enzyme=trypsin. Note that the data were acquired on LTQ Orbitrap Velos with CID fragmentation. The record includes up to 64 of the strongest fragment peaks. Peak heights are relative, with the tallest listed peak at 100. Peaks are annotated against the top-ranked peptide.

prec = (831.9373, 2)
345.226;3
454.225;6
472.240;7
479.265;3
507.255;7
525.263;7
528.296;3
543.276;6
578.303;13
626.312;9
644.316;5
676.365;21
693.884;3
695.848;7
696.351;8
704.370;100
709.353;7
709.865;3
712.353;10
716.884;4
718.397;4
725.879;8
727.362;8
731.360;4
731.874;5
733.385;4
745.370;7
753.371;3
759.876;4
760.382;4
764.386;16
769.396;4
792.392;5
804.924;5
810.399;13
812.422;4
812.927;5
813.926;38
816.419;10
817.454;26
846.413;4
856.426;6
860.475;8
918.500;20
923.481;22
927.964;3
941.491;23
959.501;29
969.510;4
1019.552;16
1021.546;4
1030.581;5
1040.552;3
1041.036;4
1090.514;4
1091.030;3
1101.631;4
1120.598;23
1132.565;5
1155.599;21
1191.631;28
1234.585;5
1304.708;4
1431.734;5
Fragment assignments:
mz,ion
345.226,y3
454.225,b5-H2O
472.240,b5
525.263,b6-H2O
543.276,b6
626.312,b7-H2O
644.316,b7
704.370,y6
716.884,y14++
727.362,b8-H2O
745.370,b8
817.454,y7
846.413,b9
918.500,y8
941.491,b10-H2O
959.501,b10
1019.552,y9
1120.598,y10
1191.631,y11
1304.708,y12
1431.734,b14
Suggested sequence: ETGAIATTTLPDFIGR (secure)
Chemical formula: C73H119N19O25
Mass error: -1.4 ppm
Cleavages seen: 10 of 15
Stretches of unproven order: E1-T2, G3-A4, P11-F13, G15-R16